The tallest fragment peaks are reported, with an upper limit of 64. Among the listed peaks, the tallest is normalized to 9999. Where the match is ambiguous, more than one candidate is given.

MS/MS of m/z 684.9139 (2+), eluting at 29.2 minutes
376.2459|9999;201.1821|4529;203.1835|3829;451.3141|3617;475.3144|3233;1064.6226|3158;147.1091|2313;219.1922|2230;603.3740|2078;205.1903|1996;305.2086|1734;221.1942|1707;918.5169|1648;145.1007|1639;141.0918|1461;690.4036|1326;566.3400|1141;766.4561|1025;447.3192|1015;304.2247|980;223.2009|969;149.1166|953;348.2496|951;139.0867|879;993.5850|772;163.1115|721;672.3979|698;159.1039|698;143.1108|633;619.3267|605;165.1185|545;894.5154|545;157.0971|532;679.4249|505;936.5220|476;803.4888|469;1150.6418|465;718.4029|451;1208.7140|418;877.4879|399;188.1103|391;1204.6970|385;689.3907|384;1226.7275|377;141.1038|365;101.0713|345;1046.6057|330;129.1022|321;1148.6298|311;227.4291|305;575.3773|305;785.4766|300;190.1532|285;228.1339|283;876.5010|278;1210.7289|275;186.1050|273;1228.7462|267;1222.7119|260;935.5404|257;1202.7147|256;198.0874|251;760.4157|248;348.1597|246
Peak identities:
y1 +K(+304.21) 451.31
y2 +D 566.34
y3 +L 679.42
y4 +S 766.46
y5 +Q 894.52
y6 +V 993.59
b1 +(+304.21)-A 376.25
b2 +V 475.31
b3 +Q 603.37
b4 +S 690.40
b5 +L 803.49
b6 +D 918.52
y5-H2O 876.50
y5-NH3 877.49
b4-H2O 672.40
b5-H2O 785.48
a1 348.25
a2 447.32
a3 575.38
VQ internal 228.13
immonium Q 101.07
intact tag 305.21
Proposed sequence: (+304.21)-AVQSLDK(+304.21), 0.99
PTMs: an iTRAQ 8-plex tag on the N-terminus and an iTRAQ 8-plex tag on K7; Elemental formula: C46[13C]14H105N15[15N]2O18; Theoretical neutral mass: 1367.8234 Da; Precursor mass error: -7.4 ppm; Share of listed intensity explained: 46%; Bond coverage: 6 of 6; Precursor neutral mass: 1367.813 Da

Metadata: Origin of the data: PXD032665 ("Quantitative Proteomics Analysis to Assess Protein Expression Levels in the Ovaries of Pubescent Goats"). Sample origin: Capra hircus. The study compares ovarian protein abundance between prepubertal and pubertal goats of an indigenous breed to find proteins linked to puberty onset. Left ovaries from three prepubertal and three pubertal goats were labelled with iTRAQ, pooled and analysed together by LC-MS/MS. Recorded for this sample: strain: Anhui white goat; material: ovary; itraq mix: prepubertal and pubertal ovaries. The digesting enzyme was trypsin. Run on Q Exactive HF.